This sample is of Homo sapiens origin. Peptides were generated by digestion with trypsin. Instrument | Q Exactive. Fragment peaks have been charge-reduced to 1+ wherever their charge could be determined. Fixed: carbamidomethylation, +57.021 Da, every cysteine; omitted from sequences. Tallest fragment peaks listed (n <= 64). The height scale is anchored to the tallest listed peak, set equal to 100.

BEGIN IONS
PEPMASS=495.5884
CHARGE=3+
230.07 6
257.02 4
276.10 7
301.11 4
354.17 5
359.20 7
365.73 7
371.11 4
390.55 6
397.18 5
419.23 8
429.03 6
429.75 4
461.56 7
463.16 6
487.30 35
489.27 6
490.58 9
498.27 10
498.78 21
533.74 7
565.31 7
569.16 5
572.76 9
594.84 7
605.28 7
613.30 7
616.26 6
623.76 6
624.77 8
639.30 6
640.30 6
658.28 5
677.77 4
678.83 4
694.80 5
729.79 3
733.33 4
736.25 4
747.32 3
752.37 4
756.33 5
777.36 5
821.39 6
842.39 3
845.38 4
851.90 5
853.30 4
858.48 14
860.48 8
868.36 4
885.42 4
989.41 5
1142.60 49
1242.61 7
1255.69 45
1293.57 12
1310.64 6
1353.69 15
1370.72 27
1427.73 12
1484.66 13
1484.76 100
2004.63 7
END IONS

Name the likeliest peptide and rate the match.
GGDLFHENKPSRK
ID confidence: 0.99

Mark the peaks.
parent 1484.76, y9 1142.60, y10 1255.69, y4 487.30, y11 1370.72, y11-NH3 1353.69, y7 858.48, y12 1427.73, y8^2 498.27, y10^3 419.23, y8-H2O^2 489.27, b3 230.07, b7 756.33, y7^2 429.75